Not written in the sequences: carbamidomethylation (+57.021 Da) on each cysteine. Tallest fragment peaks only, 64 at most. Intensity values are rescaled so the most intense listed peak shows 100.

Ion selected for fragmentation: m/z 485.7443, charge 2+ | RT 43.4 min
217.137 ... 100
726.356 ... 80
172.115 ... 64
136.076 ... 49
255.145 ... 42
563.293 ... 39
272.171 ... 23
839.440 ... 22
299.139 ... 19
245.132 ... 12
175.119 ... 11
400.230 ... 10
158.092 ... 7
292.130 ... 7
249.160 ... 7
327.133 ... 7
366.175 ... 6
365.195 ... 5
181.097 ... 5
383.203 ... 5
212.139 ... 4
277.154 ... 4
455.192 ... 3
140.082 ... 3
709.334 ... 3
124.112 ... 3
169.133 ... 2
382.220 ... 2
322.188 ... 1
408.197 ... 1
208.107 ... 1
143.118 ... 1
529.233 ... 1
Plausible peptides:
  MLYYQPR, probability 99%
Elemental formula: C45H67N11O11S; Calculated mass: 969.4742 Da; Bonds covered: 6 of 6; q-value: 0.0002; Measured neutral mass: 969.474 Da; Residues whose order the peaks leave open: none
Labelled peaks:
217.137 ... 100 a2
726.356 ... 80 y5
172.115 ... 64 ?
136.076 ... 49 imm Y
255.145 ... 42 y2-NH3
563.293 ... 39 y4
272.171 ... 23 y2
839.440 ... 22 y6
299.139 ... 19 internal YY-CO
245.132 ... 12 b2
175.119 ... 11 y1
400.230 ... 10 y3
158.092 ... 7 y1-NH3
292.130 ... 7 internal YQ
249.160 ... 7 internal LY-CO
327.133 ... 7 internal YY
366.175 ... 6 ?
365.195 ... 5 ?
181.097 ... 5 ?
383.203 ... 5 y3-NH3
212.139 ... 4 ?
277.154 ... 4 internal LY
455.192 ... 3 internal YYQ
140.082 ... 3 ?
709.334 ... 3 y5-NH3
124.112 ... 3 ?
169.133 ... 2 ?
382.220 ... 2 y3-H2O
322.188 ... 1 ?
408.197 ... 1 b3
208.107 ... 1 ?
143.118 ... 1 ?
529.233 ... 1 ?

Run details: Enzyme used for proteolysis: trypsin. The mass spectrometer used for acquisition was Q Exactive.